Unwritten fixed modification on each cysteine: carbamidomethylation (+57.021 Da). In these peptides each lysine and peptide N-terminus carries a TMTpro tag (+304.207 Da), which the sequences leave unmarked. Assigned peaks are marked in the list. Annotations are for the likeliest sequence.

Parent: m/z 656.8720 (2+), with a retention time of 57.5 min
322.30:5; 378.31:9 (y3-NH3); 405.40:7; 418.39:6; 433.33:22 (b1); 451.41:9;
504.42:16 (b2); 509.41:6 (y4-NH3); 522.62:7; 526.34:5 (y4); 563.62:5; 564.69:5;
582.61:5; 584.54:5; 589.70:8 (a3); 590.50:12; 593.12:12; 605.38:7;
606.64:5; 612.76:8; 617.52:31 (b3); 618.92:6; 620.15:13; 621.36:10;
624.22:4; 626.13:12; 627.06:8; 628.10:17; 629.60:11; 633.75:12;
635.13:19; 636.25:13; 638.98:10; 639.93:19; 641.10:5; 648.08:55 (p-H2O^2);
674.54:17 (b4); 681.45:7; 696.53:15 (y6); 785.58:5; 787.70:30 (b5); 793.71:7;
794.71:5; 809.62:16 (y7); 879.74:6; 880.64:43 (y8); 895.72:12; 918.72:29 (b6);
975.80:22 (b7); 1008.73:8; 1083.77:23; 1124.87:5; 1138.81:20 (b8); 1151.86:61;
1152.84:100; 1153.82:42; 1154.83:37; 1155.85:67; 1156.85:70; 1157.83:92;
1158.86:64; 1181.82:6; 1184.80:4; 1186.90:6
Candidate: QAIGLMGYR
Match probability: 99%
Mods: only the fixed ones
Elemental formula: C52[13C]7H98N14[15N]2O15S
Theoretical neutral mass: 1311.7294 Da
Error: +0.0 ppm
Bonds covered: 8 of 8
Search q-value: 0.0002
Protein match: Grancalcin (GCA, P28676)
Position in protein: 146-154
Protein's organism: Homo sapiens
Order not fixed by the main ion series: none

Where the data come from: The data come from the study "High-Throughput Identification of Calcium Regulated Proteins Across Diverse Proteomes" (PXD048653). Material from Homo sapiens was analysed. Recorded for this sample: strain: HEK293T; material: cell lysate, soluble fraction after heating; treatment: thermal gradient 42-62 °C (PISA). The proteins underwent trypsin digestion. Fragmentation by CID; spectra measured on Orbitrap Eclipse. Fragment m/z values are accurate only to about 0.5.